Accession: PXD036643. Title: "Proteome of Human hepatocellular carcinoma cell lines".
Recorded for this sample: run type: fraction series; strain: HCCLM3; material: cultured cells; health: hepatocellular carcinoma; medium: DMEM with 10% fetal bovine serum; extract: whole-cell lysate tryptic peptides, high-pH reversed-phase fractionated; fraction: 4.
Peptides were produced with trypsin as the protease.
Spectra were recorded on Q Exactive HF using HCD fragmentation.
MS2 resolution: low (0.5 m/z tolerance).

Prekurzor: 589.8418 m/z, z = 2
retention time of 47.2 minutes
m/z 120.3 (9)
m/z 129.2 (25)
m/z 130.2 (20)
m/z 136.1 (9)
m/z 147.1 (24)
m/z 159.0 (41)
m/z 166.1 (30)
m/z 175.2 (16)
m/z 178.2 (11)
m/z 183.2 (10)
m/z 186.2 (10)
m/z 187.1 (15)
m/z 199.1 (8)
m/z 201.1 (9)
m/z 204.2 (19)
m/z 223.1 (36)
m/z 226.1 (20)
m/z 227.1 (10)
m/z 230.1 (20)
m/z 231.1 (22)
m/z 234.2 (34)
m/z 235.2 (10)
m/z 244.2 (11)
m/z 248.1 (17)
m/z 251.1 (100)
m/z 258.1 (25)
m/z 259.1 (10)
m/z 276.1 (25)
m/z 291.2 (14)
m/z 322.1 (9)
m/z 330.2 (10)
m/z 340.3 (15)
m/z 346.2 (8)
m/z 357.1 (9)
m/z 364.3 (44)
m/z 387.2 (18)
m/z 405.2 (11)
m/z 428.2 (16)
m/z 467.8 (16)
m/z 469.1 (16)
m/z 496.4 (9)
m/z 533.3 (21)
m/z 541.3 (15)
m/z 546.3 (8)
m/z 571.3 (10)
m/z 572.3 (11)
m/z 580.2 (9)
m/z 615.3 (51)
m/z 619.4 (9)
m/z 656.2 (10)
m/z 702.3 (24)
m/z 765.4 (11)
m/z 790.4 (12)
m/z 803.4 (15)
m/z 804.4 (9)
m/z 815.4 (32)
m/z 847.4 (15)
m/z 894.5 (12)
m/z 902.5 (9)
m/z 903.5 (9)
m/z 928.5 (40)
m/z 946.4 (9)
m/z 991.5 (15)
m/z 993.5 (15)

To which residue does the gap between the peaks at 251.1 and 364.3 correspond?
The observed gap, 113.2, agrees with the residue mass of leucine or isoleucine (L/I), 113.1.

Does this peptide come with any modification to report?
No, nothing to report.

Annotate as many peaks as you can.
- 147.1: y1
- 223.1: a2
- 251.1: b2
- 258.1: y2-H2O
- 276.1: y2
- 346.2: b3-H2O
- 364.3: b3
- 387.2: y3-H2O
- 405.2: y3
- 533.3: y9 2+
- 546.3: b5-H2O
- 615.3: y5
- 702.3: y6
- 815.4: y7
- 928.5: y8

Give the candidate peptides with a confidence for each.
#1 LHLLSPLEEK, 0.99